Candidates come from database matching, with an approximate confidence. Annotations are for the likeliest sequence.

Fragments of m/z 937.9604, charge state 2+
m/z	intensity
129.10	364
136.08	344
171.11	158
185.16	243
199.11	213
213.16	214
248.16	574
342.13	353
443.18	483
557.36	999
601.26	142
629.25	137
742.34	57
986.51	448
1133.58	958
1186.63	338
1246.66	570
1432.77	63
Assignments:
557.36  y5
1133.58  y10
248.16  y2
1246.66  y11
443.18  b4
986.51  y9
129.10  y1-H2O
342.13  int(PED)
185.16  int(LV-CO)
213.16  int(LV)
199.11  b2
171.11  a2
601.26  a5
629.25  b5
742.34  b6
Possible sequences:
1. TPEDWLFDDQAPLVTK (good)
Mods: none
Molecular formula: C86H127N19O28
Calculated mass: 1873.9098 Da
Precursor mass error: -1.9 ppm
Explained intensity: 89%
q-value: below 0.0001
Protein match: Chaperone modulatory protein CbpM (cbpM, Q88DH8)
Residues: 40-55
Species: Pseudomonas putida

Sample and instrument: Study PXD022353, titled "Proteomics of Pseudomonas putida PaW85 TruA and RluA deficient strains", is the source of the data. Biological source: Pseudomonas putida KT2440. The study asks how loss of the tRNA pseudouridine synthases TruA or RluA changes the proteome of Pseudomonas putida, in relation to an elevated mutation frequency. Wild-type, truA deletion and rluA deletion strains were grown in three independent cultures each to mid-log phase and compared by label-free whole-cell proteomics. Sample conditions: strain: PaW85 (KT2440 isogenic); material: whole cells; genotype: wild type; medium: M9 glucose + casamino acids; time: mid-log phase. Cleavage enzyme: trypsin. Recorded on LTQ Orbitrap XL.